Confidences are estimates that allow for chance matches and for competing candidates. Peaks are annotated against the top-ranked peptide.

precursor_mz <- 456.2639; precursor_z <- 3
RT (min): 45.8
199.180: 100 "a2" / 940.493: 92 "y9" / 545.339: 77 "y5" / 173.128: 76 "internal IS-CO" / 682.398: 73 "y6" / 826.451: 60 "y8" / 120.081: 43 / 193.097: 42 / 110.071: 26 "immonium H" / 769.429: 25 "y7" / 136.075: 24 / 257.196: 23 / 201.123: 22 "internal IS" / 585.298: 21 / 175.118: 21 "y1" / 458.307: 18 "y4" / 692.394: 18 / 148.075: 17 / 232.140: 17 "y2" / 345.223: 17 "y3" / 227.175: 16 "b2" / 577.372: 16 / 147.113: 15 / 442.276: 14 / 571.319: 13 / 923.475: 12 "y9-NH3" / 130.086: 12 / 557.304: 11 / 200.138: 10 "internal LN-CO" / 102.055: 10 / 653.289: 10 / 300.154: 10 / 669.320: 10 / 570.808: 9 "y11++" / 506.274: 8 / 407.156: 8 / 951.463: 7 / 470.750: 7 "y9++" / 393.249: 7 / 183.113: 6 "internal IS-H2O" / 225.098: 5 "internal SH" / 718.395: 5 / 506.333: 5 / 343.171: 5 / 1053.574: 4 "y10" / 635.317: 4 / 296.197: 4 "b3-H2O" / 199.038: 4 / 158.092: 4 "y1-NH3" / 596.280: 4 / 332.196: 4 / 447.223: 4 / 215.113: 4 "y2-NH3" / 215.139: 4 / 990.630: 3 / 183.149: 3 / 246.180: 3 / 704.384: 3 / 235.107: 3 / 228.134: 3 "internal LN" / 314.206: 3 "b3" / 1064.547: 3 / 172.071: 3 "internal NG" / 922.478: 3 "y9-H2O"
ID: LISLNGSHSIIGR (0.99)
Mods: none | Formula: C59H103N19O18 | Precursor mass error: -2.2 ppm | Matched intensity: 64% | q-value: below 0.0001

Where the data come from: Sampled organism(s): Schistosoma mansoni. Reanalysis of shotgun proteomics data from dissected esophageal fragments of adult Schistosoma mansoni worms, aimed at characterising esophageal gland proteins (such as MEG proteins) as potential vaccine antigens. The original design compared esophageal fragments with the posterior male body as a reference proteome. Sample details: material: esophageal fragment of adult worm; time: adult, 45 days after mouse infection. The peptides result from digestion with trypsin. Spectra were acquired on Q Exactive HF.